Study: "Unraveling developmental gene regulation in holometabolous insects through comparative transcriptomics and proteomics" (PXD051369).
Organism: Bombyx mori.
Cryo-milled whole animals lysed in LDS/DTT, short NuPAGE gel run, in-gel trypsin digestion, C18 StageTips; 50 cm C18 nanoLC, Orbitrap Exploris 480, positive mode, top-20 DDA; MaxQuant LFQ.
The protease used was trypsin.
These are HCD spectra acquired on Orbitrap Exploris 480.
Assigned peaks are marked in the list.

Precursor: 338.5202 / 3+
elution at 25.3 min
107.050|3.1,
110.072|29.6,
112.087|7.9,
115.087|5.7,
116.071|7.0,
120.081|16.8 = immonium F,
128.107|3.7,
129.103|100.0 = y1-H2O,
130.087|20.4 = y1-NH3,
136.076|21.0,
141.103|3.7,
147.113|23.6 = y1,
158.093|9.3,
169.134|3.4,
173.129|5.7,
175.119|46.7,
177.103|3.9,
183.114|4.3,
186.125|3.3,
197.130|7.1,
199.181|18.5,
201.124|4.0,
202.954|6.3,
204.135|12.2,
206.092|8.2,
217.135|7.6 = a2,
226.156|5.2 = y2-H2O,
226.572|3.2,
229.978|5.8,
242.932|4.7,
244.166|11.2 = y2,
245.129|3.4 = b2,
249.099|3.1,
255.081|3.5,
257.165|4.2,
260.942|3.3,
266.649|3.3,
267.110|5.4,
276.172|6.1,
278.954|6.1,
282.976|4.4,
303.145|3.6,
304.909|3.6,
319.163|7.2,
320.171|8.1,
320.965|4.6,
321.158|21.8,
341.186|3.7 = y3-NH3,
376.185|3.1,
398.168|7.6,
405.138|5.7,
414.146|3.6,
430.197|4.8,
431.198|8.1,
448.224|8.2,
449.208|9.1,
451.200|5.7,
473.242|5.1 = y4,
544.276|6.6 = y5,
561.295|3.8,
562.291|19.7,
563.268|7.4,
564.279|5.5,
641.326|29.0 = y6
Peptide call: PFKPADNPK (confidence 99%)
Calculated monoisotopic mass: 1012.5342 Da
Precursor mass error: +4.5 ppm
Share of listed intensity explained: 36%
Bonds covered: 6 of 8
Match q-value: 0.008
Protein match: Muscle LIM protein (692826, Q2F677)
Taxon: Bombyx mori
Neutral mass: 1012.539 Da
Residues the ladder does not order: P1-F2, D6-N7